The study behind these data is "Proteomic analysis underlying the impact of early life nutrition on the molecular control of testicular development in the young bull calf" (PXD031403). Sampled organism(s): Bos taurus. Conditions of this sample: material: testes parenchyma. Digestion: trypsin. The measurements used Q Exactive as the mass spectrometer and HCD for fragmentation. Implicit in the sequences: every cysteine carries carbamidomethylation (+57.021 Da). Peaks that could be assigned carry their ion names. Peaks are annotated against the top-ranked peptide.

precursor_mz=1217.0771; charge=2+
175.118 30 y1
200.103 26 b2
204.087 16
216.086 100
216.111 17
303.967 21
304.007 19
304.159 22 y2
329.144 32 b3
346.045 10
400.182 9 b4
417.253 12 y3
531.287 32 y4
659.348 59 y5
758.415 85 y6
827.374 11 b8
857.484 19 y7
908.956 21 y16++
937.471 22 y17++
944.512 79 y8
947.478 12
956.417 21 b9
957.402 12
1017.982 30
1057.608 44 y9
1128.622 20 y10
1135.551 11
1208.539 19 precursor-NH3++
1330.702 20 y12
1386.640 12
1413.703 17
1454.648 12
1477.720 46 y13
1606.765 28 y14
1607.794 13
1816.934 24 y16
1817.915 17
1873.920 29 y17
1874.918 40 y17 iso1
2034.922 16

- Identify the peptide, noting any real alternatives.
  AQEACGPLEM(ox)DSALSVVQNLER [high, 99%]

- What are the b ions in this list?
  b2, b3, b4, b8 and b9.

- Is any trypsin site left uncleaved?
  The peptide contains none.

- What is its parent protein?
  Talin 1 (TLN1, A0AAA9RW41), residues 1058 to 1079.